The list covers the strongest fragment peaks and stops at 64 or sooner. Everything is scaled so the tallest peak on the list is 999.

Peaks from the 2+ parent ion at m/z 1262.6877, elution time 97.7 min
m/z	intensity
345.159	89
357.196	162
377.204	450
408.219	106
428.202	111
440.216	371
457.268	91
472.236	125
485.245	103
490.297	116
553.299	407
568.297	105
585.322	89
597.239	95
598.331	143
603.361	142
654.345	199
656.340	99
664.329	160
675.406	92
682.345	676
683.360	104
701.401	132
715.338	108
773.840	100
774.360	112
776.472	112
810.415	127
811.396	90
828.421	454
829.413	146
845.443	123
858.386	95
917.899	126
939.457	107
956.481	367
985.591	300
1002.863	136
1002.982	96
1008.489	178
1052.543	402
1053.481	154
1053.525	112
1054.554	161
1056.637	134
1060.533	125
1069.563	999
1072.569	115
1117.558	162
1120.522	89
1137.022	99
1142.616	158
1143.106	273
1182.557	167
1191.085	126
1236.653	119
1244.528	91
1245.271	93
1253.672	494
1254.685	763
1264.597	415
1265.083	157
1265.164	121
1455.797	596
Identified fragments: 377.204: y3 +TEK | 490.297: y4 +L | 603.361: y5 +L | 985.591: y9 | 1056.637: y10 +A | 1455.797: y15 | 485.245: b4 | 598.331: b5 +L | 828.421: b7 +TE | 956.481: b8 +Q | 1069.563: b9 +L | 1253.672: b11 +PS | 1254.685: y13-NH3 | 682.345: b6-NH3 | 810.415: b7-H2O | 811.396: b7-NH3 | 939.457: b8-NH3 | 1052.543: b9-NH3 | 457.268: internal-LLTE | 472.236: internal-LTEQ
Proposed sequence: QIGWLTEQLPSGGTAPTLALLTEK
P(correct): 90%
Elemental formula: C114H186N28O36 | Theoretical neutral mass: 2523.3585 Da | Mass error: +0.9 ppm | Intensity explained: 51% | Bonds covered: 11 of 23 | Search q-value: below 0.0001 | Protein's organism: Homo sapiens | Stretches of unproven order: Q1-W4, T6-E7, P10-S11, G12-T14, P16-A19, T22-K24

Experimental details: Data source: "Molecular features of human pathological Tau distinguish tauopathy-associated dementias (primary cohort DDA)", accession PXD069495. Material from Homo sapiens was analysed. Protease for the digest: trypsin. The instrument was timsTOF Pro.